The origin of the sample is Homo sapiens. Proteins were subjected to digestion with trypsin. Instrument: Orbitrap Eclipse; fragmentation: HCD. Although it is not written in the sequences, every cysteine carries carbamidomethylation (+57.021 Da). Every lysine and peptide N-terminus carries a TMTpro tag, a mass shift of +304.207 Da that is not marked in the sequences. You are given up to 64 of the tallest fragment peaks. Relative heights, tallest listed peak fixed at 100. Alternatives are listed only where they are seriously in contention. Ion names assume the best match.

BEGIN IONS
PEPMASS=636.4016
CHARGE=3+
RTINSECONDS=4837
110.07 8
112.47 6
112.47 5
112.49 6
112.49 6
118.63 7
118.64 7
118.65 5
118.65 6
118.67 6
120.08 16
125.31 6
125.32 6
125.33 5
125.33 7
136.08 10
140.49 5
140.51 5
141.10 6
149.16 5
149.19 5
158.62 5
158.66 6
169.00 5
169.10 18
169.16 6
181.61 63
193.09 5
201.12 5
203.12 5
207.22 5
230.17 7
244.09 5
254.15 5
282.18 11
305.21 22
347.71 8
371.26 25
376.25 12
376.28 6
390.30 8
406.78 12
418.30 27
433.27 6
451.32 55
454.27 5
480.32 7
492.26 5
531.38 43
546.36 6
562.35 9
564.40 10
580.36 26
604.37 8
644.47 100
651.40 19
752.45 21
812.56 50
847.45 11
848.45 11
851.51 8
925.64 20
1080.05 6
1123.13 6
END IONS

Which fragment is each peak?
451.32 y1 | 580.36 y2 | 651.40 y3 | 752.45 y4 | 851.51 y5 | 418.30 b1 | 531.38 b2 | 644.47 b3 | 812.56 b5 | 925.64 b6 | 562.35 y2-18 | 390.30 a1 | 141.10 internal PA-28 | 169.10 internal PA | 201.12 internal VT | 282.18 internal IPA | 305.21 intact tag

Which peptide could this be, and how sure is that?
ILIPALMVTAEK
How sure: 99%
Runners-up: none in contention

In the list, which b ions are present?
b1, b2, b3, b5 and b6.

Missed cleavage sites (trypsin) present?
No, none.

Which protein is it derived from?
Bifunctional epoxide hydrolase 2 (EPHX2, P34913), residues 484 to 495.